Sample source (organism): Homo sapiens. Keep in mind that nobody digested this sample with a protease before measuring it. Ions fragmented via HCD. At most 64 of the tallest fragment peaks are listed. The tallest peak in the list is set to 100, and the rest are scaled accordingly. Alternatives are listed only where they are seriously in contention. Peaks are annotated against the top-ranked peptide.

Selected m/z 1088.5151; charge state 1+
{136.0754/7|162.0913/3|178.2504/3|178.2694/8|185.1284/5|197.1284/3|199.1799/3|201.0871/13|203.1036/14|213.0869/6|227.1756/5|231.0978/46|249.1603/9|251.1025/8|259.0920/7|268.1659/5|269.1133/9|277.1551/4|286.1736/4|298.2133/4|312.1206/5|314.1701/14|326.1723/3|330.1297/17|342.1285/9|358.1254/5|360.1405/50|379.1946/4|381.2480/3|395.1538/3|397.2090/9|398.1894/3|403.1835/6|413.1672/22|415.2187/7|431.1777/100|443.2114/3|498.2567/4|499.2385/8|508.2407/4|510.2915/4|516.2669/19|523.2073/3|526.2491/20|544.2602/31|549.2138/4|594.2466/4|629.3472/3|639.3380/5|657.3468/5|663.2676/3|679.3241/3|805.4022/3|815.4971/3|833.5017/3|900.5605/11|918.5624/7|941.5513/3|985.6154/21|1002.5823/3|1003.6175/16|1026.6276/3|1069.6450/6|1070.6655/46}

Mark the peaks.
269.1133,y2
231.0978,b2
360.1405,b3
431.1777,b4
544.2602,b5
657.3468,b6
251.1025,y2-H2O
413.1672,b4-H2O
526.2491,b5-H2O
639.3380,b6-H2O
203.1036,a2
403.1835,a4
516.2669,a5
629.3472,a6
185.1284,int. AI
199.1799,int. II-CO
201.0871,int. EA
227.1756,int. II
249.1603,int. IY-CO
259.0920,int. EE
277.1551,int. IY
298.2133,int. AII
312.1206,int. EEA-H2O
314.1701,int. EAI
330.1297,int. EEA
443.2114,int. EEAI
136.0754,imm(Y)

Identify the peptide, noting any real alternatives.
TEEAIIYSY
How sure: 0.99
Other contenders: none in contention

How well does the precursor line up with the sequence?
Computed m/z 1088.5146, giving +0.4 ppm error.